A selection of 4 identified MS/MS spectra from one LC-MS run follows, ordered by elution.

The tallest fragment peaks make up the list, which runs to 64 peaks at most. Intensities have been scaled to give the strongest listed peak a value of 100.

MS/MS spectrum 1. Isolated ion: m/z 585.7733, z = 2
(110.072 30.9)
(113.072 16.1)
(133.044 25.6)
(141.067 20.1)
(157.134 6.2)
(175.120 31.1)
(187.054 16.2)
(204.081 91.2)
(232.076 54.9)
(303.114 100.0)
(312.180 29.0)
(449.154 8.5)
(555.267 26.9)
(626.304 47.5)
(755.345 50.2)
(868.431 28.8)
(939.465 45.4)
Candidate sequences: {"C(cam)AALEAGGEHR": 0.99}
PTMs: carbamidomethylation on C1
Elemental formula: C46H75N17O17S
Monoisotopic mass: 1169.5248 Da
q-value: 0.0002
Peak annotations: 303.114 -> b3, 204.081 -> a2, 232.076 -> b2, 755.345 -> y7, 626.304 -> y6, 939.465 -> y9, 175.120 -> y1, 110.072 -> immonium H, 312.180 -> y2, 868.431 -> y8, 555.267 -> y5, 133.044 -> a1

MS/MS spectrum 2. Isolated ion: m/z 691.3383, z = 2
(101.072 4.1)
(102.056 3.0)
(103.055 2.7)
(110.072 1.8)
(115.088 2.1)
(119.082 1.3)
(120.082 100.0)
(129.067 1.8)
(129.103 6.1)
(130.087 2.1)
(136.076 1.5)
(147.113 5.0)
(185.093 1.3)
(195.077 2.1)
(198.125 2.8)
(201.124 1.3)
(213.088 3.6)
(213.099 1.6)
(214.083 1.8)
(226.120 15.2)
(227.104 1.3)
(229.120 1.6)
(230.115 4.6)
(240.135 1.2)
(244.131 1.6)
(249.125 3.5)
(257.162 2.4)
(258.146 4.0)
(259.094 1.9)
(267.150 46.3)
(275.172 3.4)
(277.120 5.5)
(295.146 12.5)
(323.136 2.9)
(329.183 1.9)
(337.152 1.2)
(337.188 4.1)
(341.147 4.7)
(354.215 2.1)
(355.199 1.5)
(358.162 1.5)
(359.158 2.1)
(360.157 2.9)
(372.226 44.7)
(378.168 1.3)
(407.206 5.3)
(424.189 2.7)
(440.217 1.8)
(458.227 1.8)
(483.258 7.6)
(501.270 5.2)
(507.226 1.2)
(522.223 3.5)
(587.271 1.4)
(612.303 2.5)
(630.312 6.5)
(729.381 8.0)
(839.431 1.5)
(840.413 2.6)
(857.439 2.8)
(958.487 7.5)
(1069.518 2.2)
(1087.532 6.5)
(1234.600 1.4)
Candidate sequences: {"FFETQVEEPQK": 0.99}
PTMs: none
Elemental formula: C63H92N14O21
Monoisotopic mass: 1380.6561 Da
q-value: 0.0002
Peak annotations: 120.082 -> immonium F, 267.150 -> a2, 372.226 -> y3, 226.120 -> internal PQ, 295.146 -> b2, 729.381 -> y6, 483.258 -> y4-18, 958.487 -> y8, 630.312 -> y5, 1087.532 -> y9, 129.103 -> y1-18, 277.120 -> internal FE, 501.270 -> y4, 147.113 -> y1, 341.147 -> internal ETQ-18, 230.115 -> internal TQ, 101.072 -> immonium Q, 258.146 -> y2-17, 249.125 -> internal FE-28, 275.172 -> y2, 102.056 -> immonium E, 360.157 -> internal FET-18, 198.125 -> internal PQ-28, 857.439 -> y7, 424.189 -> b3, 840.413 -> y7-17, 612.303 -> y5-18, 257.162 -> y2-18, 1069.518 -> y9-18, 130.087 -> y1-17, 359.158 -> internal ETQ, 354.215 -> y3-18, 329.183 -> internal TQV, 259.094 -> internal EE, 458.227 -> internal ETQV, 229.120 -> internal VE, 358.162 -> internal VEE, 355.199 -> y3-17, 839.431 -> y7-18, 1234.600 -> y10, 201.124 -> internal VE-28, 378.168 -> internal FET, 227.104 -> internal EP, 507.226 -> b4-18

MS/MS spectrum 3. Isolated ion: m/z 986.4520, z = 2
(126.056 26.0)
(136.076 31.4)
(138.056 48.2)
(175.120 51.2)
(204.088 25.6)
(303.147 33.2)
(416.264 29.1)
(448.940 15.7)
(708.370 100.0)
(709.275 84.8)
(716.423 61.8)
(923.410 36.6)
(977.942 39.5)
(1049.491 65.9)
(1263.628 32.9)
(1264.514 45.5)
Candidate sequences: {"YRC(cam)NDTIPEDYEIQR": 0.90}
PTMs: carbamidomethylation on C3
Elemental formula: C83H126N24O30S
Monoisotopic mass: 1970.8792 Da
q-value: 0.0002
Peak annotations: 708.370 -> y5, 709.275 -> b5, 1049.491 -> y8, 175.120 -> y1, 977.942 -> precursor-17^2, 923.410 -> b7, 303.147 -> b2-17, 1263.628 -> y10, 136.076 -> immonium Y, 416.264 -> y3

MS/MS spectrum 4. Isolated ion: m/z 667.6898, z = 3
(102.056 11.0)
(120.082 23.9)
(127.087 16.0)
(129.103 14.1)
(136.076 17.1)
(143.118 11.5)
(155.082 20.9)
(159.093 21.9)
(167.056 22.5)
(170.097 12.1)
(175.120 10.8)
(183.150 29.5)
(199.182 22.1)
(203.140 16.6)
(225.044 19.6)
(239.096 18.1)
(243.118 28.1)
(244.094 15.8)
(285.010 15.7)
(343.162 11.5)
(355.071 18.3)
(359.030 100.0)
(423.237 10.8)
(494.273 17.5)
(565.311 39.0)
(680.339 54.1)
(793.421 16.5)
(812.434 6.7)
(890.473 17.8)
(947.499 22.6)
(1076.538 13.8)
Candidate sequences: {"LIQDVWGIEGPIDAAFTR": 0.99}
PTMs: none
Elemental formula: C92H141N23O27
Monoisotopic mass: 2000.0367 Da
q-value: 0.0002
Peak annotations: 680.339 -> y6, 565.311 -> y5, 120.082 -> immonium F, 947.499 -> y9, 199.182 -> a2, 159.093 -> immonium W, 155.082 -> internal GP, 890.473 -> y8, 494.273 -> y4, 793.421 -> y7, 127.087 -> internal GP-28, 244.094 -> internal QD, 1076.538 -> y10, 343.162 -> internal QDV, 102.056 -> immonium E, 175.120 -> y1, 423.237 -> y3, 812.434 -> b7

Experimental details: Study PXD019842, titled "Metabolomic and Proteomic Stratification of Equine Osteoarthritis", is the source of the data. Species sampled: Equus caballus. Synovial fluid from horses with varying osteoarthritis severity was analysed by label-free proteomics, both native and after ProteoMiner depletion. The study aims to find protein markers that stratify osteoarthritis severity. The sample: material: synovial fluid; extract: ProteoMiner depleted. Protease: trypsin. Instrument | Q Exactive.